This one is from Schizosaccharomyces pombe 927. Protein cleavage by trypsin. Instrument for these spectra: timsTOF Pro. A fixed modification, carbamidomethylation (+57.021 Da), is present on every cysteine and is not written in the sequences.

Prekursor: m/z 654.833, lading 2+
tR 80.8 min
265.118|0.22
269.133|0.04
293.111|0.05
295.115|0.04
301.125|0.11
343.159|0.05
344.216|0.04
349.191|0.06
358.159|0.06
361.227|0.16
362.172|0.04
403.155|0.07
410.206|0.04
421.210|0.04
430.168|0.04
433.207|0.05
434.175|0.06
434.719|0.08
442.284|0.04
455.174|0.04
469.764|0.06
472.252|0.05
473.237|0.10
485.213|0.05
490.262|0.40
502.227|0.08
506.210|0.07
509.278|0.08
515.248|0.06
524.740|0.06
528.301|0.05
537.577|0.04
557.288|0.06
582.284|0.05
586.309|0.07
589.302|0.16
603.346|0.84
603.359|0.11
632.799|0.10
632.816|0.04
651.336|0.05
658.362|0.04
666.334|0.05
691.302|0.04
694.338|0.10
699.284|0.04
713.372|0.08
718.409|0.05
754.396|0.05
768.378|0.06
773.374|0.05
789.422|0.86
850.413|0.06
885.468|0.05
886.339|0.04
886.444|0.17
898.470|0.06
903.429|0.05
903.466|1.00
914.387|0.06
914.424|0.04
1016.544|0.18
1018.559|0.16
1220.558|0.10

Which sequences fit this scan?
EYINWLESVR - almost certain

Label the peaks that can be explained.
y4 (490.26), y5 (603.35), y6 (789.42), y7 (903.47), y8 (1016.54), b2 (293.11), y4-H2O (472.25), y4-NH3 (473.24), y5-NH3 (586.31), y7-H2O (885.47), y7-NH3 (886.44), b4-H2O (502.23), a2 (265.12)

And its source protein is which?
Mitochondrial acidic protein mam33 (SPBC776.07, O94675), residues 256 to 265.